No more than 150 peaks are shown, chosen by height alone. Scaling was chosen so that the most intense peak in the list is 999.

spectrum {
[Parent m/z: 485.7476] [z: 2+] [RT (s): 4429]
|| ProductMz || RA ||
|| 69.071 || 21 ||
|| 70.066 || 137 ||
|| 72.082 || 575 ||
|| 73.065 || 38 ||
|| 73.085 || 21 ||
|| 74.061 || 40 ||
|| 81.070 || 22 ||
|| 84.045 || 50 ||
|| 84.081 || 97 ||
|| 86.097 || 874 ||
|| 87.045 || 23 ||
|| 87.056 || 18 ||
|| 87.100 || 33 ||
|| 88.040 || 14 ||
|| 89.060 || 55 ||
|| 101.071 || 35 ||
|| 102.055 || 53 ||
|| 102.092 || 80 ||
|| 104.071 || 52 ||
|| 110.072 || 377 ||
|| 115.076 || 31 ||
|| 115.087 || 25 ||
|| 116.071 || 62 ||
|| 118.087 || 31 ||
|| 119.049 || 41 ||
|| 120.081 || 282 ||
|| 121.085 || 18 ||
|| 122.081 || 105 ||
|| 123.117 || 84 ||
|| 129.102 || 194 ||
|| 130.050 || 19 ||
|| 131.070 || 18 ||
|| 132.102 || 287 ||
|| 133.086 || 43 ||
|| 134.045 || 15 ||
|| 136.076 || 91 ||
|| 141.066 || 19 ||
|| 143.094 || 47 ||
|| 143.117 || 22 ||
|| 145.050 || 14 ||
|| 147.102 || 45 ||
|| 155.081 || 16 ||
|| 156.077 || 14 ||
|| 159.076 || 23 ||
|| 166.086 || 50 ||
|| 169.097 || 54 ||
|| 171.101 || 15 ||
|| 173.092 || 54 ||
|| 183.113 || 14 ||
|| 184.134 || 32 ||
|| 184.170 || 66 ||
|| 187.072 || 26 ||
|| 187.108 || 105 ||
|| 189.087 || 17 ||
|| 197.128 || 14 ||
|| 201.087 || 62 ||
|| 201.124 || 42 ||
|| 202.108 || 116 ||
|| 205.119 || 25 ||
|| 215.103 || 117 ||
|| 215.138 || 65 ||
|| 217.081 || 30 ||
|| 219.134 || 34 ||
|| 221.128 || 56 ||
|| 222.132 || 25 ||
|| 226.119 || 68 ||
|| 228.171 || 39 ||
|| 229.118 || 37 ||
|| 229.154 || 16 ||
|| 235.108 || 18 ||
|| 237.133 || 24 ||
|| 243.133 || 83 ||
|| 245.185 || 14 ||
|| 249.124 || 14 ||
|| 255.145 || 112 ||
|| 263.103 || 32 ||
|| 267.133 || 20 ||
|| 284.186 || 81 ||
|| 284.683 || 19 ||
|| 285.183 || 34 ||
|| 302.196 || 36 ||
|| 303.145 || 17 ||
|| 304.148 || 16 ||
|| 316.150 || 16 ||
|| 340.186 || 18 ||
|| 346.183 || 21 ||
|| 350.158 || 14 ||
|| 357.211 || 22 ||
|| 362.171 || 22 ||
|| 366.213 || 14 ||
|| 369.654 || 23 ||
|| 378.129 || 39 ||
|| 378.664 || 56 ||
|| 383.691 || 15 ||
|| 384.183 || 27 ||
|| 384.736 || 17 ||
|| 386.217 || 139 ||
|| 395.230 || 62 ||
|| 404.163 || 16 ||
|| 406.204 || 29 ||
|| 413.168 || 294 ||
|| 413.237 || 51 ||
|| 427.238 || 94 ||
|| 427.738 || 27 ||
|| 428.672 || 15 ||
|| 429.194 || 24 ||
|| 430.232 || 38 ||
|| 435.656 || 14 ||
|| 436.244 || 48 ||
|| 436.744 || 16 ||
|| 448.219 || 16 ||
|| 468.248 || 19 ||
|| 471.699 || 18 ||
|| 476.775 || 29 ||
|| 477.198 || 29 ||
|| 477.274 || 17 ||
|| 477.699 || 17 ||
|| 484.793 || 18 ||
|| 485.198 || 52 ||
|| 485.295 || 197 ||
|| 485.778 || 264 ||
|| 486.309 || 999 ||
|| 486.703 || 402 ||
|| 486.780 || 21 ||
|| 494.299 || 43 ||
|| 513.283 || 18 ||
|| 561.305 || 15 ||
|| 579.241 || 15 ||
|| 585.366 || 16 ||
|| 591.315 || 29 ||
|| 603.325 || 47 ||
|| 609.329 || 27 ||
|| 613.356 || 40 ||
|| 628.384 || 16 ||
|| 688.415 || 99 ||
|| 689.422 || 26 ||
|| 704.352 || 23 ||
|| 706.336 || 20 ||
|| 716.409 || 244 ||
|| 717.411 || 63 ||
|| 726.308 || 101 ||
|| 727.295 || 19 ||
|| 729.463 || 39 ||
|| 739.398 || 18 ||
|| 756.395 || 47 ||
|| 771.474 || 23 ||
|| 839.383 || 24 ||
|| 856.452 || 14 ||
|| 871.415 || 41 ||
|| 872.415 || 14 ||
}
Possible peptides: {"VDFDVKTF": 0.99}
Mods: none | Monoisotopic mass: 969.4807 Da | Mass error: -0.1 ppm | Cleavages seen: 7 of 7 | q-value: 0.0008 | Measured neutral mass: 969.481 Da | Order not fixed by the main ion series: none
Fragment annotation: 72.082 is imm. V, 73.085 is imm. V M+1, 74.061 is imm. T, 84.081 is imm. K-NH3, 88.040 is imm. D, 120.081 is imm. F, 121.085 is imm. F M+1, 166.086 is y1+, 187.108 is a2+, 215.103 is b2+, 249.124 is y2-H2O+, 267.133 is y2+, 362.171 is b3+, 395.230 is y3+, 477.198 is b4+, 494.299 is y4+, 591.315 is y5-H2O+, 609.329 is y5+, 704.352 is b6+, 756.395 is y6+, 871.415 is y7+, 872.415 is y7+ M+1

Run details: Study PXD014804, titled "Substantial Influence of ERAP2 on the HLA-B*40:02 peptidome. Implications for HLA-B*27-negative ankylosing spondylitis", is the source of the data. organism=Homo sapiens. Conditions of this sample: strain: HMy2.C1R transfected with HLA-B*40:02; material: B lymphoblastoid cells; extract: HLA class I-bound peptides (W6/32 immunoaffinity, acid elution). Proteolytic digestion was not part of the sample preparation. The instrument in this experiment was Q Exactive; ions were fragmented by HCD.